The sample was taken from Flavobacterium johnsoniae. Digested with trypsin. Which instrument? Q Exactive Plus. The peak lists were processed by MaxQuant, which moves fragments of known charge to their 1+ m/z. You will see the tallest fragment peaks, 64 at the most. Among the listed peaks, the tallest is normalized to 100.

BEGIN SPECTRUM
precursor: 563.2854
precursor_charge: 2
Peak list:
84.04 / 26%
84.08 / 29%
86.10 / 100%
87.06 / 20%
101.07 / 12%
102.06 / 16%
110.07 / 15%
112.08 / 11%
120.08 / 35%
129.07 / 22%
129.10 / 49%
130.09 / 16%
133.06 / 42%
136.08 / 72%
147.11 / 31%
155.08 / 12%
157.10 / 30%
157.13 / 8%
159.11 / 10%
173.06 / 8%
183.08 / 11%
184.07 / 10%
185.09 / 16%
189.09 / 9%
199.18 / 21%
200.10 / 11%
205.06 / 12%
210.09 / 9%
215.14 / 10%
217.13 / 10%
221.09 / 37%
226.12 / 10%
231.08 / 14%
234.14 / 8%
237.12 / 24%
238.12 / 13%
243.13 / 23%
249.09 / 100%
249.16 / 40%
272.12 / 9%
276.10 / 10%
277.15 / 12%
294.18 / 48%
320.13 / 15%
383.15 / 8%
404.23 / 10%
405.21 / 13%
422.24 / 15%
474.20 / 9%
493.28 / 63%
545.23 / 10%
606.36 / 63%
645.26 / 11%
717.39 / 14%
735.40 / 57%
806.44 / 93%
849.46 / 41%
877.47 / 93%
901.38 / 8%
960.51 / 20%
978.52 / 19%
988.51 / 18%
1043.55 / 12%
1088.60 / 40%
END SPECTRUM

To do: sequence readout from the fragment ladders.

Neutral precursor mass: 1124.556 Da, from m/z 563.2854 at charge 2+.

y series (read from the C-terminus; start 19.018, water plus a proton):
y1 147.11: +128.09 = K
y2 294.18: +147.07 = F
y3 422.24: +128.06 = Q
y4 493.28: +71.04 = A
y5 606.36: +113.08 = L/I
y6 735.40: +129.04 = E
y7 806.44: +71.04 = A
y8 877.47: +71.03 = A
y9 978.52: +101.05 = T
From: last y ion; to: whole peptide (MH+); difference: 147.04 = M(+15.99)

b ions in order from the N-terminus, measured from a proton (1.007):
b2 249.09: +248.08 = a gap (could be M(+15.99) + T, in either order)
b3 320.13: +71.04 = A

The peptide that matches is M[Oxidation]TAAEIAQFK, with a calculated mass of 1124.554 Da. These steps cannot tell L from I.

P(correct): 0.99
Labelled peaks:
84.04,E-H2O immonium
84.08,K-NH3 immonium
86.10,L/I immonium
101.07,Q immonium
102.06,E immonium
120.08,F immonium
129.10,y1-H2O+
130.09,y1-NH3+
147.11,y1+
185.09,b2-CH4SO+
200.10,int(AQ)
215.14,int(EI-CO)
221.09,a2+
231.08,b2-H2O+
243.13,int(EI)
249.09,b2+
272.12,int(AAE)
277.15,y2-NH3+
294.18,y2+
320.13,b3+
404.23,y3-H2O+
405.21,y3-NH3+
422.24,y3+
493.28,y4+
606.36,y5+
717.39,y6-H2O+
735.40,y6+
806.44,y7+
877.47,y8+
960.51,y9-H2O+
978.52,y9+